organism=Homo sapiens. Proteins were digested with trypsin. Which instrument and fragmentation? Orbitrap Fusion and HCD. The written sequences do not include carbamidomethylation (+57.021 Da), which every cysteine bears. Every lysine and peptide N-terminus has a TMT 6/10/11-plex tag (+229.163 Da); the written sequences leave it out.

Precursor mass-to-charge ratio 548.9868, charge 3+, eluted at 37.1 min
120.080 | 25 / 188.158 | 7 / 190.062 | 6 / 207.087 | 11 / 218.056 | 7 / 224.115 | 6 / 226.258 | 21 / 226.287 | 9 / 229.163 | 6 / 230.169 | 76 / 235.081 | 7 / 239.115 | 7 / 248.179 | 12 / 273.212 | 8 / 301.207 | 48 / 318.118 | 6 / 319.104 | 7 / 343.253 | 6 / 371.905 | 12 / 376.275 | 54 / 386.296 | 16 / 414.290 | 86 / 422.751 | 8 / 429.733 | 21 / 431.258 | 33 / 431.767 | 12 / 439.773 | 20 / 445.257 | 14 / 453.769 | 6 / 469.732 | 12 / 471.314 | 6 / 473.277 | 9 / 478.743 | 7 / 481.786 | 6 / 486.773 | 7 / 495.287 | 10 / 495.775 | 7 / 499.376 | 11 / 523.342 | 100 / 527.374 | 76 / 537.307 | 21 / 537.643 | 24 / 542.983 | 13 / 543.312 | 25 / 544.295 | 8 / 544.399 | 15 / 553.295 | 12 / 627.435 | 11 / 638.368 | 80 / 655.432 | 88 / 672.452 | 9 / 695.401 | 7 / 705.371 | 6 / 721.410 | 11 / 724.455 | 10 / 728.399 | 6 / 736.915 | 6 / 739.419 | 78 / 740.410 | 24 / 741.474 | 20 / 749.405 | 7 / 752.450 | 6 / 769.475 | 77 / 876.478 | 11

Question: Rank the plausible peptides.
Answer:
- AILQNHTDFK: 0.99

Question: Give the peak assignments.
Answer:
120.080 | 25 [F immonium] / 188.158 | 7 [unknown] / 190.062 | 6 [unknown] / 207.087 | 11 [unknown] / 218.056 | 7 [unknown] / 224.115 | 6 [unknown] / 226.258 | 21 [unknown] / 226.287 | 9 [unknown] / 229.163 | 6 [unknown] / 230.169 | 76 [intact tag] / 235.081 | 7 [unknown] / 239.115 | 7 [int. HT] / 248.179 | 12 [unknown] / 273.212 | 8 [a1] / 301.207 | 48 [b1] / 318.118 | 6 [unknown] / 319.104 | 7 [unknown] / 343.253 | 6 [unknown] / 371.905 | 12 [unknown] / 376.275 | 54 [y1] / 386.296 | 16 [a2] / 414.290 | 86 [b2] / 422.751 | 8 [unknown] / 429.733 | 21 [y5-H2O++] / 431.258 | 33 [unknown] / 431.767 | 12 [unknown] / 439.773 | 20 [unknown] / 445.257 | 14 [b6-NH3++] / 453.769 | 6 [b6++] / 469.732 | 12 [unknown] / 471.314 | 6 [unknown] / 473.277 | 9 [unknown] / 478.743 | 7 [unknown] / 481.786 | 6 [unknown] / 486.773 | 7 [unknown] / 495.287 | 10 [b7-H2O++] / 495.775 | 7 [unknown] / 499.376 | 11 [a3] / 523.342 | 100 [y2] / 527.374 | 76 [b3] / 537.307 | 21 [unknown] / 537.643 | 24 [unknown] / 542.983 | 13 [parent-H2O+++] / 543.312 | 25 [parent-NH3+++] / 544.295 | 8 [unknown] / 544.399 | 15 [unknown] / 553.295 | 12 [b8-NH3++] / 627.435 | 11 [a4] / 638.368 | 80 [y3] / 655.432 | 88 [b4] / 672.452 | 9 [unknown] / 695.401 | 7 [unknown] / 705.371 | 6 [unknown] / 721.410 | 11 [y4-H2O] / 724.455 | 10 [unknown] / 728.399 | 6 [unknown] / 736.915 | 6 [unknown] / 739.419 | 78 [y4] / 740.410 | 24 [unknown] / 741.474 | 20 [unknown] / 749.405 | 7 [unknown] / 752.450 | 6 [b5-NH3] / 769.475 | 77 [b5] / 876.478 | 11 [y5]

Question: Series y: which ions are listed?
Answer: y1, y2, y3, y4 and y5.

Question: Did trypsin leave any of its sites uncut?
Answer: Zero.